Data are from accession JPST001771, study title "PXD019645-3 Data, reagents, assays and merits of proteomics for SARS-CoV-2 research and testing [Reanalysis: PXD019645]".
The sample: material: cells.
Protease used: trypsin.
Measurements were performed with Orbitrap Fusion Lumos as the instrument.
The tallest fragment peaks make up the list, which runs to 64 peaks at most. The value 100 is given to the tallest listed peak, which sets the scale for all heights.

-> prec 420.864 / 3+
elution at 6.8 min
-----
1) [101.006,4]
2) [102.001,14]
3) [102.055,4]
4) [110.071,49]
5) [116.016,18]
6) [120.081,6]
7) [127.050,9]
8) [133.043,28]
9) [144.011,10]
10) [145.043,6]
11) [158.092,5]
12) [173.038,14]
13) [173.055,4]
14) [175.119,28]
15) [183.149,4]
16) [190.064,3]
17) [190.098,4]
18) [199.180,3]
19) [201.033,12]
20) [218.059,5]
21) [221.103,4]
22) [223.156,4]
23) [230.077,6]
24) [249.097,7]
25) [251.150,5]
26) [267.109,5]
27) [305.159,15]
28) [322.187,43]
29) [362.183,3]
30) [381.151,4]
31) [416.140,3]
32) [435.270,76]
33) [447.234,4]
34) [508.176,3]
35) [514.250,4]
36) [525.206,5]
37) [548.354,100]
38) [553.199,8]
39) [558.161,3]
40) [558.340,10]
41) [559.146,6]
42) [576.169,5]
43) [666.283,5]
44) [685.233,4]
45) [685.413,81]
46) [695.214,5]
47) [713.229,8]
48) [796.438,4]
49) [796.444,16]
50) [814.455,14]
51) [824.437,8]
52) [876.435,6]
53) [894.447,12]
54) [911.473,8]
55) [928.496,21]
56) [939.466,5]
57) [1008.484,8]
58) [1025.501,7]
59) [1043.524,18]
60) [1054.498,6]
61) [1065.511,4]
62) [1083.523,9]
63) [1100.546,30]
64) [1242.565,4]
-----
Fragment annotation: 175.119 y1; 322.187 y2; 435.270 y3; 548.354 y4; 685.413 y5; 814.455 y6; 928.496 y7; 1043.524 y8; 1100.546 y9; 218.059 b2; 576.169 b5; 713.229 b6; 158.092 y1-NH3; 305.159 y2-NH3; 796.444 y6-H2O; 911.473 y7-NH3; 1083.523 y9-NH3; 558.161 b5-H2O; 559.146 b5-NH3; 695.214 b6-H2O; 133.043 a1; 190.064 a2; 685.233 a6; 173.055 GD internal; 223.156 HL-CO internal; 230.077 DN internal; 249.097 EH-H2O internal; 251.150 HL internal; 267.109 EH internal; 381.151 NEH internal; 416.140 GDNE internal; 102.055 imm(E); 110.071 imm(H); 120.081 imm(F)
Ranked matches:
- C[+57.0215]GDNEHLIFR | firm
PTMs: carbamidomethylation on C1
Calculated mass: 1259.5717 Da
Share of listed intensity explained: 75%
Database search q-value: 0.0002
Neutral mass: 1259.570 Da
Order not shown by the fragments: none